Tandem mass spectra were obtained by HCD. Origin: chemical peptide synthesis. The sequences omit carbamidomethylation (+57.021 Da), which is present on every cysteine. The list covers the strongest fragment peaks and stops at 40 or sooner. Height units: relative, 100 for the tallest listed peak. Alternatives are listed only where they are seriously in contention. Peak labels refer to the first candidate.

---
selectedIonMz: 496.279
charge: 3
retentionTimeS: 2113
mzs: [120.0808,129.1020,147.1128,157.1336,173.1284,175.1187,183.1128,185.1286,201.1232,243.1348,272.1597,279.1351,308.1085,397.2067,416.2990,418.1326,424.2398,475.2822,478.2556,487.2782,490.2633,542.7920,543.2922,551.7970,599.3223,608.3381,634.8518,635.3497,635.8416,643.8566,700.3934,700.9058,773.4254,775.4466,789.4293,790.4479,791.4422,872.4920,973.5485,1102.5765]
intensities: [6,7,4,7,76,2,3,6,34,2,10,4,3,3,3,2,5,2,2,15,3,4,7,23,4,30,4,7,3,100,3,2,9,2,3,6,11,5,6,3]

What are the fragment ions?
* 147.11 = y_1 +K
* 416.30 = y_3 +LR
* 773.43 = y_6 +QND
* 872.49 = y_7 +V
* 973.55 = y_8 +T
* 487.28 = y_8 2+
* 1102.58 = y_9 +E
* 551.80 = y_9 2+
* 608.34 = y_10 2+ +L
* 643.86 = y_11 2+ +A
* 700.39 = y_12 2+ +L
* 201.12 = b_2 +SL
* 272.16 = b_3 +A
* 129.10 = y_1-H2O
* 542.79 = y_9-H2O 2+
* 543.29 = y_9-NH3 2+
* 599.32 = y_10-H2O 2+
* 634.85 = y_11-H2O 2+
* 635.35 = y_11-NH3 2+
* 183.11 = b_2-H2O
* 173.13 = a_2
* 157.13 = LA-CO internal
* 185.13 = LA internal
* 243.13 = LE internal

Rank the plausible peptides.
SLALETVQNDLRK
Certainty: 0.99

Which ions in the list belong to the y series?
y1, y3, y6, y7, y8, y9, y10, y11 and y12.